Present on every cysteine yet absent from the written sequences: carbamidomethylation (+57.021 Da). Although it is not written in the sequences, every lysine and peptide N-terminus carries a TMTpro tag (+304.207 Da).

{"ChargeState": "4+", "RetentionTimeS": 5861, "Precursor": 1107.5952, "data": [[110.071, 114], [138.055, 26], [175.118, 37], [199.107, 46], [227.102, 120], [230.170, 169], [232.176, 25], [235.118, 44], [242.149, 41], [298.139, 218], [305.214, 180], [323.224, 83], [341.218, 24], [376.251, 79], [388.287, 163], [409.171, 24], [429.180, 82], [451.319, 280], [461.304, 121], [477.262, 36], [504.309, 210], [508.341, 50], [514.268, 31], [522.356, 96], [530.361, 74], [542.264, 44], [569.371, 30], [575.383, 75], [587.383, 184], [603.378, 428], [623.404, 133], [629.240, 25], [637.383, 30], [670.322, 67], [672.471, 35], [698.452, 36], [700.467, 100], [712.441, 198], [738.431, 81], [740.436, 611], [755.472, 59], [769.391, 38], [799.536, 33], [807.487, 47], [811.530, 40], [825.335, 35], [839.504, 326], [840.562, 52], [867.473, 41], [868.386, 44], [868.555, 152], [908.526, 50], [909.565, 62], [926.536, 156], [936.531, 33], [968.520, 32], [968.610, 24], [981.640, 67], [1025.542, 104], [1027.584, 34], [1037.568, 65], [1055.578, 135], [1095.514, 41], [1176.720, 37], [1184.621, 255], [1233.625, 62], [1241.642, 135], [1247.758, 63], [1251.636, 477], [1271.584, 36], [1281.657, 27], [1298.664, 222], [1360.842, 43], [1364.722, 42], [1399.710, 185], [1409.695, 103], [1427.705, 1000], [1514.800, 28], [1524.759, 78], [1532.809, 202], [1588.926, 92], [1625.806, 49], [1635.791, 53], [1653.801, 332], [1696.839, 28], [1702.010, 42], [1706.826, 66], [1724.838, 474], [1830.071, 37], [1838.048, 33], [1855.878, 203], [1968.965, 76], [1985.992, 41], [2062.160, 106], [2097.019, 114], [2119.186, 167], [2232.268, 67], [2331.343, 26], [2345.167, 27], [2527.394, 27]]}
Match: AQVHVSEEGGEPEAMLQVLGPKPALPEGTEDTAK (confidence 0.99)
Formula: C175[13C]21H319N43[15N]6O63S | Monoisotopic mass: 4426.3512 Da | Error: +0.1 ppm | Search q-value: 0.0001 | Protein: Gelsolin (Gsn, P13020) | Protein positions: 254-287 | Protein's organism: Mus musculus | Order not shown by the fragments: P21-K22, P23-A24, P26-E27
Assigned peaks: 451.319 (y1), 522.356 (y2), 623.404 (y3), 738.431 (y4), 867.473 (y5), 968.520 (y6), 1025.542 (y7), 1251.636 (y9), 1364.722 (y10), 1532.809 (y12), 2062.160 (y14), 2119.186 (y15), 2232.268 (y16), 2331.343 (y17), 376.251 (b1), 504.309 (b2), 603.378 (b3), 740.436 (b4), 839.504 (b5), 926.536 (b6), 1055.578 (b7), 1184.621 (b8), 1241.642 (b9), 1298.664 (b10), 1427.705 (b11), 1524.759 (b12), 1653.801 (b13), 1724.838 (b14), 1855.878 (b15), 1968.965 (b16), 2097.019 (b17), 1233.625 (y9-18), 1514.800 (y12-18), 908.526 (b6-18), 1037.568 (b7-18), 1409.695 (b11-18), 1635.791 (b13-18), 1706.826 (b14-18), 575.383 (a3), 712.441 (a4), 1027.584 (a7), 1399.710 (a11), 1625.806 (a13), 1696.839 (a14), 199.107 (int(EP-28)), 227.102 (int(EP)), 242.149 (int(LQ)), 298.139 (int(PEA)), 341.218 (int(LQV)), 429.180 (int(PEAM)), 530.361 (int(PK)), 542.264 (int(PEAML)), 587.383 (int(GPK)), 629.240 (int(PEGTED)), 670.322 (int(PEAMLQ)), 698.452 (int(PKPA)), 700.467 (int(LGPK)), 811.530 (int(PKPAL)), 110.071 (imm(H)), 305.214 (intact tag)

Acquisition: The sample was taken from Mus musculus. Experimental condition: material: chondrocytes; extract: total protein (unenriched); fraction: 11. The proteins had been digested by trypsin. Instrument for these spectra: Orbitrap Fusion Lumos.